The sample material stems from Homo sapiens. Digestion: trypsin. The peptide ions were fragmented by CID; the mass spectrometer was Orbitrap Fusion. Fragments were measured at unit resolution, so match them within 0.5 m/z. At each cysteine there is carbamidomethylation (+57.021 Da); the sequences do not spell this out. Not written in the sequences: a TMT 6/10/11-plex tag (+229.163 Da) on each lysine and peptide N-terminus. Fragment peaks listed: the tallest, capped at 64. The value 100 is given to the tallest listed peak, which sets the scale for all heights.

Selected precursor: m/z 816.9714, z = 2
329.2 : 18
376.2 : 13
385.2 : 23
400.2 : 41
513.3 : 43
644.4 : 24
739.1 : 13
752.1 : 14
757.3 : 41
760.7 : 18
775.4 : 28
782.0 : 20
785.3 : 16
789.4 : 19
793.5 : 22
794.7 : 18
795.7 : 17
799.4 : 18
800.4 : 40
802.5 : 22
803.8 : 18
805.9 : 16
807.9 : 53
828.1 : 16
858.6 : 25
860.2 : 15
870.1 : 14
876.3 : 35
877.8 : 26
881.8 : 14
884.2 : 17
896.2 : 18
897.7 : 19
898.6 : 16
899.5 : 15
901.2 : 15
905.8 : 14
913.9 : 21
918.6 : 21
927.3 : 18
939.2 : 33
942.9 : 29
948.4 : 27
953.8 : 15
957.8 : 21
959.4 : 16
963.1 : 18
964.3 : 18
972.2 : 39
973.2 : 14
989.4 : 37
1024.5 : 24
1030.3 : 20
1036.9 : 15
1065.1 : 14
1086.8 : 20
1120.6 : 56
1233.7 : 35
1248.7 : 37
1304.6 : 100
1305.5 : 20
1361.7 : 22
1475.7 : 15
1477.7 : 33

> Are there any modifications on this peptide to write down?
Nope.

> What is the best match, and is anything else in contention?
VAIMITNFELPR
Chance of being right: 99%

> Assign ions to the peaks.
385.2 y3+, 775.4 y6+, 876.3 y7+, 989.4 y8+, 1120.6 y9+, 1233.7 y10+, 1304.6 y11+, 329.2 b1+, 400.2 b2+, 513.3 b3+, 644.4 b4+, 757.3 b5+, 1248.7 b9+, 1361.7 b10+, 807.9 prec-H2O++, 1305.5 y11+ isotope

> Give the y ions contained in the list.
y3, y6, y7, y8, y9, y10 and y11.